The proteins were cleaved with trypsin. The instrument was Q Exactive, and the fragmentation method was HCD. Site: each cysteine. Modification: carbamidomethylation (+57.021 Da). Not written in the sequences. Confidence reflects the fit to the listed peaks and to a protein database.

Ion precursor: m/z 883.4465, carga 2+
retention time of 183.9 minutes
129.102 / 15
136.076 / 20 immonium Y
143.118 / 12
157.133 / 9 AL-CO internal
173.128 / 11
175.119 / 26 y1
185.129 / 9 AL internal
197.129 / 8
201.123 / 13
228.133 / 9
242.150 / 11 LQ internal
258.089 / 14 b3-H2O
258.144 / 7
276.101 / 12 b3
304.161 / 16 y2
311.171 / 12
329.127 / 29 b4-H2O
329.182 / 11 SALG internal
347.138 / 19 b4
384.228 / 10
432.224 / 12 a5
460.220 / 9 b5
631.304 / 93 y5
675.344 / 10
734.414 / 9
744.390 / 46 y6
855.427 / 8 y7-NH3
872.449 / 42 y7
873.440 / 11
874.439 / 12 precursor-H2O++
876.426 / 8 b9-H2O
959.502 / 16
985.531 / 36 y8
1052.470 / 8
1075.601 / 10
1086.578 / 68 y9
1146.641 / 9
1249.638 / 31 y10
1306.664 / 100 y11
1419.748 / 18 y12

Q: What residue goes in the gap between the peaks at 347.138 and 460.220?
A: The gap equals 113.082 and corresponds to leucine or isoleucine (L/I), which has a residue mass of 113.084.

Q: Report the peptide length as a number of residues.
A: The peptide has 16 residues.

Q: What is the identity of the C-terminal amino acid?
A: Arginine [R].

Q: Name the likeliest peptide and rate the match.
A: GMSALGYTLQLPTEER
P(correct): 99%

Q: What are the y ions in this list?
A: y1, y2, y5, y6, y7, y8, y9, y10, y11 and y12.

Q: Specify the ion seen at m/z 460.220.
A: The peak at m/z 460.220 comes from b5, that is, the first 5 residues (GMSAL), charge 1+.

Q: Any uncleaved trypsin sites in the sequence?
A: There are none.